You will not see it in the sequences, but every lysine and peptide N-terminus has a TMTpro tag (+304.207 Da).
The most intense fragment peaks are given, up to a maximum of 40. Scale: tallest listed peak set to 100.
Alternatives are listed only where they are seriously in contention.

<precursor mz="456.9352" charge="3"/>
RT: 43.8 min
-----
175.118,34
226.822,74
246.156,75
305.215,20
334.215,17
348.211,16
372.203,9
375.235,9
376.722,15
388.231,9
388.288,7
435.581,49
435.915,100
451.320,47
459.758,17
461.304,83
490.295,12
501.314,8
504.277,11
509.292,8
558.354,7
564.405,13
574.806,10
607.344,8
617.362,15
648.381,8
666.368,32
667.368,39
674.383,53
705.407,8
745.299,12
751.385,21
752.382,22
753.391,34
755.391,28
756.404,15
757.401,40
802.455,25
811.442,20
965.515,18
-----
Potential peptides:
1. VGPHGLETVR (99%)
Modifications: only the fixed ones | Formula: C54[13C]7H102N16[15N]2O17 | Protein: C-type lysozyme inhibitor domain-containing protein (Bd1366, Q6MN94) | Position in protein: 40-49 | Precursor neutral mass: 1367.784 Da
Assigned peaks: 175.118 (y1) | 305.215 (whole tag) | 348.211 (b4^2+) | 375.235 (y3) | 376.722 (b5^2+) | 461.304 (b2) | 504.277 (y4) | 558.354 (b3) | 617.362 (y5) | 674.383 (y6) | 811.442 (y7) | 965.515 (y9)

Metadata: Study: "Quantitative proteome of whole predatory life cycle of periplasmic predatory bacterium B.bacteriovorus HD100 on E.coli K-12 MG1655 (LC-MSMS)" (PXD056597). The material is from Bdellovibrio bacteriovorus HD100. Sample details: strain: HD100 and K-12 MG1655; material: cell pellet; genotype: wild type; medium: Ca/HEPES buffer. Proteins were digested with trypsin. Spectra were acquired on Orbitrap Fusion Lumos.